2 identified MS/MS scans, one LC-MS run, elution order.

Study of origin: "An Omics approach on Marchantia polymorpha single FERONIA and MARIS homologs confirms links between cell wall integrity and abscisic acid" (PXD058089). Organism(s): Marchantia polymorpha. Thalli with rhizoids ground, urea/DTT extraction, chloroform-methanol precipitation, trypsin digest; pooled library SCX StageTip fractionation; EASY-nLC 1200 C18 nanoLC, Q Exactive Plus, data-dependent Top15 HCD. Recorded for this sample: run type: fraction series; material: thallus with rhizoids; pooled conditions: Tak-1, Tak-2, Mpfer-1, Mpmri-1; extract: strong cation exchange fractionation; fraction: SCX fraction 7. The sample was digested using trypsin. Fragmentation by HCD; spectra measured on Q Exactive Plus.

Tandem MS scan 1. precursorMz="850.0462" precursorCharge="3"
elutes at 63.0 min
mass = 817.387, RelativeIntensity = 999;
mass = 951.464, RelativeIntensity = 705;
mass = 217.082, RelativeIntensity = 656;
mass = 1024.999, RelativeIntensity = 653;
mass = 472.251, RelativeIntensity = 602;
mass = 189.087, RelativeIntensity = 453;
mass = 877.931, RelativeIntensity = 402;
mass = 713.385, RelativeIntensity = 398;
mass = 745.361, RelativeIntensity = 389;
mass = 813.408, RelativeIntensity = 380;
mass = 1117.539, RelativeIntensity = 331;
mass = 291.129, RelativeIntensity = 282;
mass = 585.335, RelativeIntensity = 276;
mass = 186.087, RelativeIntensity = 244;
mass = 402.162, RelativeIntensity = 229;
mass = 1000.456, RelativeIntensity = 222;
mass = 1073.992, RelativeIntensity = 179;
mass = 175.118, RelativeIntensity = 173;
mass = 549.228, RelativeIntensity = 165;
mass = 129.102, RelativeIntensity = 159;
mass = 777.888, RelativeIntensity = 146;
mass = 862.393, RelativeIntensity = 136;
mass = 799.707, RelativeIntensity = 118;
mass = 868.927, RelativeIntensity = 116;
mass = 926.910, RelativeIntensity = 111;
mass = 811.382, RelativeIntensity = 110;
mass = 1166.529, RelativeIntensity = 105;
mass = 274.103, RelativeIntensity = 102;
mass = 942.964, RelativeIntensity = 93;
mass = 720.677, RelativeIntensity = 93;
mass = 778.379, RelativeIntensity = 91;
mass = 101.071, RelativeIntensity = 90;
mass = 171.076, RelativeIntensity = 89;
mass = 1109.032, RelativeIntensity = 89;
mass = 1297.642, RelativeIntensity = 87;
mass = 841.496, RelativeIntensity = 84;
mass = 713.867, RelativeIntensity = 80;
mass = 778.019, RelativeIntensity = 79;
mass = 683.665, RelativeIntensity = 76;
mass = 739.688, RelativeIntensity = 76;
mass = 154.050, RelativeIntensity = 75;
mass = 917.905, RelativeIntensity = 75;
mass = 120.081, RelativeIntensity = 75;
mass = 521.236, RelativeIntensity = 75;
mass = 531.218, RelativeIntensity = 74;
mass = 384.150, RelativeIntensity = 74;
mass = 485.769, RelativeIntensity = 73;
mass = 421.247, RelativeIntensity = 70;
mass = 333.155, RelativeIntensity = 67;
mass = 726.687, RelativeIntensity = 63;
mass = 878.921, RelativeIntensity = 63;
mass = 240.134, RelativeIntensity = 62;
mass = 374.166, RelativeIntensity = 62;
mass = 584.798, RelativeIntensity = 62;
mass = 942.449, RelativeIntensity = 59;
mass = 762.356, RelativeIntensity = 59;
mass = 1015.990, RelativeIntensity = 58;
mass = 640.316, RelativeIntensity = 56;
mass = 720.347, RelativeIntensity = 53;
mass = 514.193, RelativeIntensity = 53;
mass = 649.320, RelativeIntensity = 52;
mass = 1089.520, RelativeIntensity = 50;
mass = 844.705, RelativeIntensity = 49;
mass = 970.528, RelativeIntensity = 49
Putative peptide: SEGQFFEAEKES(ph)EEKQLPAER
Conf.: 0.98
Formula: C106H163N28O43P
Theoretical neutral mass: 2547.1166 Da
Taxon: Marchantia polymorpha
Residues whose order the peaks leave open: S1-E2, A8-E9, K10-E13, P18-E20
Identified fragments:
mass = 817.387, RelativeIntensity = 999, label = parent-H3PO4 3+;
mass = 951.464, RelativeIntensity = 705, label = y(16)-H3PO4 2+;
mass = 217.082, RelativeIntensity = 656, label = b(2);
mass = 1024.999, RelativeIntensity = 653, label = y(17)-H3PO4 2+;
mass = 472.251, RelativeIntensity = 602, label = y(4);
mass = 189.087, RelativeIntensity = 453, label = a(2);
mass = 877.931, RelativeIntensity = 402, label = y(15)-H3PO4 2+;
mass = 713.385, RelativeIntensity = 398, label = y(6);
mass = 745.361, RelativeIntensity = 389, label = unknown;
mass = 813.408, RelativeIntensity = 380, label = y(14)-H3PO4 2+;
mass = 1117.539, RelativeIntensity = 331, label = y(19)-H3PO4 2+;
mass = 291.129, RelativeIntensity = 282, label = unknown;
mass = 585.335, RelativeIntensity = 276, label = y(5);
mass = 186.087, RelativeIntensity = 244, label = int(GQ);
mass = 402.162, RelativeIntensity = 229, label = b(4);
mass = 1000.456, RelativeIntensity = 222, label = y(16) 2+;
mass = 1073.992, RelativeIntensity = 179, label = y(17) 2+;
mass = 175.118, RelativeIntensity = 173, label = y(1);
mass = 549.228, RelativeIntensity = 165, label = b(5);
mass = 129.102, RelativeIntensity = 159, label = unknown;
mass = 777.888, RelativeIntensity = 146, label = y(13)-H3PO4 2+;
mass = 862.393, RelativeIntensity = 136, label = y(14) 2+;
mass = 799.707, RelativeIntensity = 118, label = unknown;
mass = 868.927, RelativeIntensity = 116, label = unknown;
mass = 926.910, RelativeIntensity = 111, label = y(15) 2+;
mass = 811.382, RelativeIntensity = 110, label = unknown;
mass = 1166.529, RelativeIntensity = 105, label = y(19) 2+;
mass = 274.103, RelativeIntensity = 102, label = b(3);
mass = 942.964, RelativeIntensity = 93, label = unknown;
mass = 720.677, RelativeIntensity = 93, label = unknown;
mass = 778.379, RelativeIntensity = 91, label = unknown;
mass = 101.071, RelativeIntensity = 90, label = immonium Q;
mass = 171.076, RelativeIntensity = 89, label = unknown;
mass = 1109.032, RelativeIntensity = 89, label = unknown;
mass = 1297.642, RelativeIntensity = 87, label = y(11)-H3PO4;
mass = 841.496, RelativeIntensity = 84, label = y(7);
mass = 713.867, RelativeIntensity = 80, label = unknown;
mass = 778.019, RelativeIntensity = 79, label = y(19) 3+;
mass = 683.665, RelativeIntensity = 76, label = unknown;
mass = 739.688, RelativeIntensity = 76, label = unknown;
mass = 154.050, RelativeIntensity = 75, label = unknown;
mass = 917.905, RelativeIntensity = 75, label = y(15)-H2O 2+;
mass = 120.081, RelativeIntensity = 75, label = immonium F;
mass = 521.236, RelativeIntensity = 75, label = a(5);
mass = 531.218, RelativeIntensity = 74, label = b(5)-H2O;
mass = 384.150, RelativeIntensity = 74, label = b(4)-H2O;
mass = 485.769, RelativeIntensity = 73, label = y(8) 2+;
mass = 421.247, RelativeIntensity = 70, label = y(7) 2+;
mass = 333.155, RelativeIntensity = 67, label = int(GQF);
mass = 726.687, RelativeIntensity = 63, label = unknown;
mass = 878.921, RelativeIntensity = 63, label = unknown;
mass = 240.134, RelativeIntensity = 62, label = unknown;
mass = 374.166, RelativeIntensity = 62, label = a(4);
mass = 584.798, RelativeIntensity = 62, label = y(10)-H3PO4 2+;
mass = 942.449, RelativeIntensity = 59, label = unknown;
mass = 762.356, RelativeIntensity = 59, label = y(12) 2+;
mass = 1015.990, RelativeIntensity = 58, label = unknown;
mass = 640.316, RelativeIntensity = 56, label = unknown;
mass = 720.347, RelativeIntensity = 53, label = unknown;
mass = 514.193, RelativeIntensity = 53, label = unknown;
mass = 649.320, RelativeIntensity = 52, label = y(11)-H3PO4 2+;
mass = 1089.520, RelativeIntensity = 50, label = unknown;
mass = 844.705, RelativeIntensity = 49, label = unknown;
mass = 970.528, RelativeIntensity = 49, label = y(8)

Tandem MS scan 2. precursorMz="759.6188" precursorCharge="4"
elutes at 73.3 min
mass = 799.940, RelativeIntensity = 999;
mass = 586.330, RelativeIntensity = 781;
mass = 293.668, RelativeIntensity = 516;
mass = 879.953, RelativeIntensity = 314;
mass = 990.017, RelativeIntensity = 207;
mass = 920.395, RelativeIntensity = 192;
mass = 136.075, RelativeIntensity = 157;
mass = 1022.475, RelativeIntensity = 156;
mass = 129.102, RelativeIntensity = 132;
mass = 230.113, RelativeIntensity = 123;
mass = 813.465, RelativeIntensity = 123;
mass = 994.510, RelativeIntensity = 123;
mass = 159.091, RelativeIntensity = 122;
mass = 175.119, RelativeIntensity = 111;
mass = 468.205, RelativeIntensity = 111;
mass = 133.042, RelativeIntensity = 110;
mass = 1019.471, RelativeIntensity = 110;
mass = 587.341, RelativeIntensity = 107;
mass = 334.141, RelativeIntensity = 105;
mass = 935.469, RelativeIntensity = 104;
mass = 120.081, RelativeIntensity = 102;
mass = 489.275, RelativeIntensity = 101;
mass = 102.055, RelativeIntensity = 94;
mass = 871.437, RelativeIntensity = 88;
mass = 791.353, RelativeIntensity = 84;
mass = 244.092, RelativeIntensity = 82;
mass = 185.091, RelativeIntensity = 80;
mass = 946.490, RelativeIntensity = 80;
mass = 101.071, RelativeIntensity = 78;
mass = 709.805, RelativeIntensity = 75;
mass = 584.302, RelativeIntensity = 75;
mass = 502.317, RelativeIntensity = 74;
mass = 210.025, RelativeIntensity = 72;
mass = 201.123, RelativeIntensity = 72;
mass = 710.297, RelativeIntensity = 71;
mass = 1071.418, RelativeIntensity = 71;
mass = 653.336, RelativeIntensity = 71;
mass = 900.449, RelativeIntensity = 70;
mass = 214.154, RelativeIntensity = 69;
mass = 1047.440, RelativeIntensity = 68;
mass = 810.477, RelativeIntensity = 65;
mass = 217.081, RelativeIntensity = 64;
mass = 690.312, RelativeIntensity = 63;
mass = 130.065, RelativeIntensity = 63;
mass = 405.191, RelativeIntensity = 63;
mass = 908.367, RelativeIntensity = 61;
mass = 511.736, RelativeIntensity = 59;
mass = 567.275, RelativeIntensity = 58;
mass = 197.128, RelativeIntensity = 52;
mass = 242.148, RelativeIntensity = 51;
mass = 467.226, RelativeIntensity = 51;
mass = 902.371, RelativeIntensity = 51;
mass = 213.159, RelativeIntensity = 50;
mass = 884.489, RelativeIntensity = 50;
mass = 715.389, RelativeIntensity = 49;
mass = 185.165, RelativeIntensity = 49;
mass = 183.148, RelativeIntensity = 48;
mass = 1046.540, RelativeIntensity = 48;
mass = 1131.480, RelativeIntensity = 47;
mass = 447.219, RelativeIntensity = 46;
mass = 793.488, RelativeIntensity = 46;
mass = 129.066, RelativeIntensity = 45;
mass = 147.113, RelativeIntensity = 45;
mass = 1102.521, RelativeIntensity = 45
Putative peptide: QLGADVSC(cam)SETQC(cam)PPVHVNAAGGLPGGTVR at M+1
Conf.: 0.90
Formula: C125H204N40O44S2
Theoretical neutral mass: 3033.4397 Da
Taxon: Marchantia polymorpha
Residues whose order the peaks leave open: Q1-L2, G3-V6, S7-E10, T11-Q12, P14-A20, G22-L24, G26-V29
Identified fragments:
mass = 799.940, RelativeIntensity = 999, label = y(17) 2+;
mass = 586.330, RelativeIntensity = 781, label = y(6);
mass = 293.668, RelativeIntensity = 516, label = y(6) 2+;
mass = 879.953, RelativeIntensity = 314, label = y(18) 2+;
mass = 990.017, RelativeIntensity = 207, label = unknown;
mass = 920.395, RelativeIntensity = 192, label = unknown;
mass = 136.075, RelativeIntensity = 157, label = unknown;
mass = 1022.475, RelativeIntensity = 156, label = unknown;
mass = 129.102, RelativeIntensity = 132, label = unknown;
mass = 230.113, RelativeIntensity = 123, label = int(TQ);
mass = 813.465, RelativeIntensity = 123, label = y(9);
mass = 994.510, RelativeIntensity = 123, label = y(20) 2+;
mass = 159.091, RelativeIntensity = 122, label = unknown;
mass = 175.119, RelativeIntensity = 111, label = y(1);
mass = 468.205, RelativeIntensity = 111, label = b(5)-NH3;
mass = 133.042, RelativeIntensity = 110, label = immonium C(cam);
mass = 1019.471, RelativeIntensity = 110, label = unknown;
mass = 587.341, RelativeIntensity = 107, label = unknown;
mass = 334.141, RelativeIntensity = 105, label = unknown;
mass = 935.469, RelativeIntensity = 104, label = y(19)-NH3 2+;
mass = 120.081, RelativeIntensity = 102, label = unknown;
mass = 489.275, RelativeIntensity = 101, label = y(5);
mass = 102.055, RelativeIntensity = 94, label = immonium E;
mass = 871.437, RelativeIntensity = 88, label = y(18)-NH3 2+;
mass = 791.353, RelativeIntensity = 84, label = unknown;
mass = 244.092, RelativeIntensity = 82, label = int(GAD);
mass = 185.091, RelativeIntensity = 80, label = unknown;
mass = 946.490, RelativeIntensity = 80, label = unknown;
mass = 101.071, RelativeIntensity = 78, label = a(1);
mass = 709.805, RelativeIntensity = 75, label = unknown;
mass = 584.302, RelativeIntensity = 75, label = b(6);
mass = 502.317, RelativeIntensity = 74, label = unknown;
mass = 210.025, RelativeIntensity = 72, label = unknown;
mass = 201.123, RelativeIntensity = 72, label = int(TV);
mass = 710.297, RelativeIntensity = 71, label = unknown;
mass = 1071.418, RelativeIntensity = 71, label = unknown;
mass = 653.336, RelativeIntensity = 71, label = unknown;
mass = 900.449, RelativeIntensity = 70, label = unknown;
mass = 214.154, RelativeIntensity = 69, label = a(2);
mass = 1047.440, RelativeIntensity = 68, label = b(10);
mass = 810.477, RelativeIntensity = 65, label = unknown;
mass = 217.081, RelativeIntensity = 64, label = int(SE);
mass = 690.312, RelativeIntensity = 63, label = unknown;
mass = 130.065, RelativeIntensity = 63, label = unknown;
mass = 405.191, RelativeIntensity = 63, label = unknown;
mass = 908.367, RelativeIntensity = 61, label = unknown;
mass = 511.736, RelativeIntensity = 59, label = unknown;
mass = 567.275, RelativeIntensity = 58, label = b(6)-NH3;
mass = 197.128, RelativeIntensity = 52, label = int(PV);
mass = 242.148, RelativeIntensity = 51, label = b(2);
mass = 467.226, RelativeIntensity = 51, label = b(5)-H2O;
mass = 902.371, RelativeIntensity = 51, label = unknown;
mass = 213.159, RelativeIntensity = 50, label = unknown;
mass = 884.489, RelativeIntensity = 50, label = y(10);
mass = 715.389, RelativeIntensity = 49, label = unknown;
mass = 185.165, RelativeIntensity = 49, label = unknown;
mass = 183.148, RelativeIntensity = 48, label = unknown;
mass = 1046.540, RelativeIntensity = 48, label = unknown;
mass = 1131.480, RelativeIntensity = 47, label = unknown;
mass = 447.219, RelativeIntensity = 46, label = unknown;
mass = 793.488, RelativeIntensity = 46, label = unknown;
mass = 129.066, RelativeIntensity = 45, label = int(GA);
mass = 147.113, RelativeIntensity = 45, label = unknown;
mass = 1102.521, RelativeIntensity = 45, label = unknown